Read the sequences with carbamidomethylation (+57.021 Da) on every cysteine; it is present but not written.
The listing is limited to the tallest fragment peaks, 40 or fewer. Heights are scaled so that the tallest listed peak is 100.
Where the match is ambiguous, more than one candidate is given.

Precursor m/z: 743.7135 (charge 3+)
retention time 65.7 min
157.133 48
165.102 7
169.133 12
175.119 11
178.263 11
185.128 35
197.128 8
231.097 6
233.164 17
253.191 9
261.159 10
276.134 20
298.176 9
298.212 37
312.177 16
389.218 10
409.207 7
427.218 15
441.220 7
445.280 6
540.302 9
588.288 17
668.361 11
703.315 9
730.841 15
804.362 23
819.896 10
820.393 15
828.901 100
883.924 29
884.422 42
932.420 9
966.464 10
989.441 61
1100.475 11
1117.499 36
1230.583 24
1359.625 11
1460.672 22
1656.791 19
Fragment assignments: 175.119 -> y1, 312.177 -> y2, 441.220 -> y3, 588.288 -> y4, 703.315 -> y5, 804.362 -> y6, 932.420 -> y7, 989.441 -> y8, 1117.499 -> y9, 1230.583 -> y10, 1359.625 -> y11, 1460.672 -> y12, 730.841 -> y12^2, 1656.791 -> y14, 828.901 -> y14^2, 966.464 -> y16^2, 185.128 -> b2, 298.212 -> b3, 445.280 -> b4, 1100.475 -> y9-NH3, 819.896 -> y14-H2O^2, 820.393 -> y14-NH3^2, 883.924 -> y15-H2O^2, 884.422 -> y15-NH3^2, 157.133 -> a2, 169.133 -> int PV-CO, 197.128 -> int PV, 231.097 -> int TE, 233.164 -> int LF-CO, 261.159 -> int LF, 276.134 -> int FQ, 298.176 -> int PVT, 389.218 -> int LFQ, 427.218 -> int PVTE, 540.302 -> int PVTEL, 668.361 -> int PVTELQ
Peptide: ALLFQPVTELQGQTDFEHR [99%]
Modified residues: none | Chemical formula: C100H153N27O31 | Mass error: -1.8 ppm | Intensity explained: 96% | Protein: ATP-dependent 6-phosphofructokinase (PFKM, A0A096N5N7) | Protein positions: 788-806 | Order not fixed by the main ion series: A1-L2, P6-V7

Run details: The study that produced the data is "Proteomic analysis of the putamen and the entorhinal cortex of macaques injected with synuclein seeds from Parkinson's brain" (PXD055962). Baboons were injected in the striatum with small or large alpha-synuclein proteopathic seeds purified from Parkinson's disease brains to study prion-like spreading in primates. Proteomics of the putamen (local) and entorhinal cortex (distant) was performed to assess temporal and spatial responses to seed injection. The sample: organism: Papio (baboon). Proteins were cut into peptides with trypsin. Fragmentation by HCD; spectra measured on Orbitrap Fusion Lumos.